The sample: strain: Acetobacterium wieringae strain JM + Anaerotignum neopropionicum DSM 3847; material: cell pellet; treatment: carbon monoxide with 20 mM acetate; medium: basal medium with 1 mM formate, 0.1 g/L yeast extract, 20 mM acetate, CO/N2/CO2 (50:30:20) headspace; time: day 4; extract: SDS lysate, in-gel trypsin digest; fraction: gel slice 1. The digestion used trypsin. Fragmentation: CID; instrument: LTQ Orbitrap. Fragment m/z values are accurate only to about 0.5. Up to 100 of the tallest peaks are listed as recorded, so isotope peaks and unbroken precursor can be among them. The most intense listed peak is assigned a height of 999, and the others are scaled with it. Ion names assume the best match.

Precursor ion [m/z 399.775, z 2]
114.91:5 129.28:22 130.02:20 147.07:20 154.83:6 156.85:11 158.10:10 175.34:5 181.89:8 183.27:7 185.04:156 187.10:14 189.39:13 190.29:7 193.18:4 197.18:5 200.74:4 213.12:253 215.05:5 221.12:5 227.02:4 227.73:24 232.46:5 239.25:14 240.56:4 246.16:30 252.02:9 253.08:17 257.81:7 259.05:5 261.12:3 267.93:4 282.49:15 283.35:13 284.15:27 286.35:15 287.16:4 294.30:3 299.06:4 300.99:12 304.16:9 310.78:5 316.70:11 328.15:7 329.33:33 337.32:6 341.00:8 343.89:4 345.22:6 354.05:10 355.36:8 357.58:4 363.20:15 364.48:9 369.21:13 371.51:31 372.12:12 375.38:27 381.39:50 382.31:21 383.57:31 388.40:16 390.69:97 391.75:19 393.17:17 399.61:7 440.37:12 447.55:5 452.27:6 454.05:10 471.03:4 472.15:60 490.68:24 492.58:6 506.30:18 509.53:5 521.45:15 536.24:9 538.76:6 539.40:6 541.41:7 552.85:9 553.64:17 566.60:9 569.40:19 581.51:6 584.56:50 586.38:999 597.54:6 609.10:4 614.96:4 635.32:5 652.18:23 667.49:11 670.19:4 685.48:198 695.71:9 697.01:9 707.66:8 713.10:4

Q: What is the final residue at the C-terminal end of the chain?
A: K (lysine).

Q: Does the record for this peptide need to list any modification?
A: None.

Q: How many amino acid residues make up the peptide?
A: A total of 7 residues.

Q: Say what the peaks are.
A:
| m/z | ion |
|---|---|
| 586.38 | y5 |
| 213.12 | b2 |
| 685.48 | y6 |
| 185.04 | a2 |
| 390.69 | precursor-H2O(2+) |
| 246.16 | y2 |
| 130.02 | y1-NH3 |

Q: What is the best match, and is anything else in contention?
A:
- IVNLIVK (99%)

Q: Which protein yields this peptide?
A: Leucine--tRNA ligase (leuS, A0A136WFN1, Anaerotignum neopropionicum), residues 797 to 803.